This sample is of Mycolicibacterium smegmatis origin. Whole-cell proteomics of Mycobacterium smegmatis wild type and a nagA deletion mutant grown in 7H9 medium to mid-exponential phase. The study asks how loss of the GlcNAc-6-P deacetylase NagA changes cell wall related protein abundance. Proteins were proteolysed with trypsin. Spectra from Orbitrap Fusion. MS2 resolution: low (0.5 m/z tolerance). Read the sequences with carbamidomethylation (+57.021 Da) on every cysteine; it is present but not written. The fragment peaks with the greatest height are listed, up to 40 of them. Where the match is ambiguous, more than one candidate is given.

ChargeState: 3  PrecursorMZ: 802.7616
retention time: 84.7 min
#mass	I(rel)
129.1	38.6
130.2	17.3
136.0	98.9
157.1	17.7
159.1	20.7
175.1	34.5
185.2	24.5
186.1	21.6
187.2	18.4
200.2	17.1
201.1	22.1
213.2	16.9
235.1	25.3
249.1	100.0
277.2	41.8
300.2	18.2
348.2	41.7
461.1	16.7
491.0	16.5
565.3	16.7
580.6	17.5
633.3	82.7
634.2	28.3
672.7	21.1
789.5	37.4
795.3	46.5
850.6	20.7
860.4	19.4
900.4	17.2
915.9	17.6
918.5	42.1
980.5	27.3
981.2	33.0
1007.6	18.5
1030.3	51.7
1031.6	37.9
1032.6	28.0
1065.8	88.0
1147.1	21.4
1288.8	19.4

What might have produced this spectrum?
LYAVELEHYEKLEGVPLTFR - very high, 99%

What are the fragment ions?
a2 (249.1); immonium Y (136.0); y18++ (1065.8); y5 (633.3); y17++ (1030.3); y13++ (795.3); y8 (918.5); b2 (277.2); b3 (348.2); y9 (1031.6); y7 (789.5); y1 (175.1); y5 isotope (634.2); y9 isotope (1032.6); y16++ (980.5); y19++ (1147.1); y14-H2O++ (850.6); y11 (1288.8); y1-H2O (157.1); y15++ (915.9); y10++ (580.6); y8-H2O (900.4)

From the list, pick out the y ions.
y1, y5, y7, y8, y9, y10, y11, y13, y15, y16, y17, y18 and y19.